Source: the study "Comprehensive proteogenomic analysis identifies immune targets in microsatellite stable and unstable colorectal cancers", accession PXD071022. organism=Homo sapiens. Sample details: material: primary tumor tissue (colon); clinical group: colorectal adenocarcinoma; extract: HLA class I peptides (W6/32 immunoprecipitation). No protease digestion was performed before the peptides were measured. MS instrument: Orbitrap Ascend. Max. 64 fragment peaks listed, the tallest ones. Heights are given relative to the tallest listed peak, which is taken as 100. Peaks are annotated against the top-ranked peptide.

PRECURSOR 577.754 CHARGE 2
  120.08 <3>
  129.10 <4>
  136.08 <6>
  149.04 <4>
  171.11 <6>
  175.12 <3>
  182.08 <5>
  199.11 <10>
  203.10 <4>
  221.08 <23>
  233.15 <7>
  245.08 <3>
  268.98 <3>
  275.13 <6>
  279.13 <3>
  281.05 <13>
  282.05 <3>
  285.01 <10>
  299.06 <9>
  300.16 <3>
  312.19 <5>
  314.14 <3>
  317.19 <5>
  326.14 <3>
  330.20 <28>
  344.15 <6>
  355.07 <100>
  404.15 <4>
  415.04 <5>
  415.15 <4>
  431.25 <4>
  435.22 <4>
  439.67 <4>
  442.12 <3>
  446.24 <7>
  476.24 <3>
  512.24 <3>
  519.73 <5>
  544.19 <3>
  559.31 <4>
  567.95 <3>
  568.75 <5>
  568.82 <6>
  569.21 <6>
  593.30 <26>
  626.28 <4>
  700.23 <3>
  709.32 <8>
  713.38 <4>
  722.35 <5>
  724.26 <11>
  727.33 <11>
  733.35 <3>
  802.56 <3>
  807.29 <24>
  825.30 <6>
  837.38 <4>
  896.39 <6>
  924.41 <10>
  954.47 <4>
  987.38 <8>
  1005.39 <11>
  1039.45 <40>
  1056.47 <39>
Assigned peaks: 175.12 (y1), 317.19 (y3), 446.24 (y4), 593.30 (y5), 722.35 (y6), 924.41 (y8), 415.15 (b4-H2O), 544.19 (b5-H2O), 203.10 (a2), 568.75 (prec-H2O++), 120.08 (imm(F))
Best match: ETSDEFEAAR (confidence 90%)
Chemical formula: C47H71N13O21
Monoisotopic mass: 1153.4887 Da
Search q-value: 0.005
Source protein: Structural maintenance of chromosomes protein 1A (SMC1A, Q14683)
Organism: Homo sapiens
Precursor neutral mass: 1153.493 Da
Stretches of unproven order: E1-T2, S3-D4